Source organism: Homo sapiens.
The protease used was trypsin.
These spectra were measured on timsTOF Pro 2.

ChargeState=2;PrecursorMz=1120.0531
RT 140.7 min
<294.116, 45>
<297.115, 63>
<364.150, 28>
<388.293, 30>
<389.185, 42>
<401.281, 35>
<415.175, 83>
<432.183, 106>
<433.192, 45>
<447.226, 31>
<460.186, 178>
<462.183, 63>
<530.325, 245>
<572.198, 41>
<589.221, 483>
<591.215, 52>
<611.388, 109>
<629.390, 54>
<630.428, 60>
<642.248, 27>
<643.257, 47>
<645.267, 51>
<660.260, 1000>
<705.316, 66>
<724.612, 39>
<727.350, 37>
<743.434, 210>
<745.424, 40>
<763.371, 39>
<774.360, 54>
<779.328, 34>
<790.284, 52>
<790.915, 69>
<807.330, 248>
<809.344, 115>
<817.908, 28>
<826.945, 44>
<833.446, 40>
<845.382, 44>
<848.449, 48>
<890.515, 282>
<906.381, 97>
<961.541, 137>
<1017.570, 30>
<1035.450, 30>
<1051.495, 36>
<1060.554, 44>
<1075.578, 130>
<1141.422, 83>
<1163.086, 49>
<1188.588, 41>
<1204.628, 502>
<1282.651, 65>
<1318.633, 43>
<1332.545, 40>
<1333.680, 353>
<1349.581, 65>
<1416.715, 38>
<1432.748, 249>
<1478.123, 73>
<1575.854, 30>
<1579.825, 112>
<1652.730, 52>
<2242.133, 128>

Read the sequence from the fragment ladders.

The neutral mass of the precursor (m/z 1120.0531, 2+) is 2238.092 Da.

y ladder, read from the C-terminal end, beginning with water plus a proton (19.018):
y 401.281: +382.263 = a stretch of undetermined residues
y 530.325: +129.044 = E
y 629.390: +99.065 = V
y 743.434: +114.044 = N
y 890.515: +147.081 = F
y 961.541: +71.026 = A
y 1075.578: +114.037 = N
y 1204.628: +129.050 = E
y 1333.680: +129.052 = E
y 1432.748: +99.068 = V
y 1579.825: +147.077 = F
Final y -> MH+: 659.27 = a stretch of undetermined residues

b-ion series, N-terminus onward, starting at 1.007 (a proton):
b 297.115: +296.108 = a stretch of undetermined residues
b 460.186: +163.071 = Y
b 589.221: +129.035 = E
b 660.260: +71.039 = A
b 807.330: +147.070 = F
b 1035.450: +228.120 = a gap that fits D + L/I, or E + V (order open)
b 1349.581: +314.131 = a gap that fits Q + W (order open)

That gives [gap 296.108]YEAFVEENAFNVE[gap 382.263]; these steps do not settle the rest.

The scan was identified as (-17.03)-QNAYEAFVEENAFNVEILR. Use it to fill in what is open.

296.108 = (-17.03)-QNA (calculated 296.112)
382.263 = ILR (calculated 382.269)
Peptide mass: 2238.059 Da (calculated).

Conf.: highly likely, 90%
Assigned peaks: b3 297.115 | internal AYE 364.150 | y3 401.281 | a4 432.183 | b4 460.186 | y4 530.325 | b5-17 572.198 | b5 589.221 | y5-18 611.388 | y5 629.390 | b6-18 642.248 | b6 660.260 | y6 743.434 | a7 779.328 | b7 807.330 | y7 890.515 | y8 961.541 | b9 1035.450 | y9 1075.578 | y10 1204.628 | b12-17 1332.545 | y11 1333.680 | b12 1349.581 | y12 1432.748 | y13 1579.825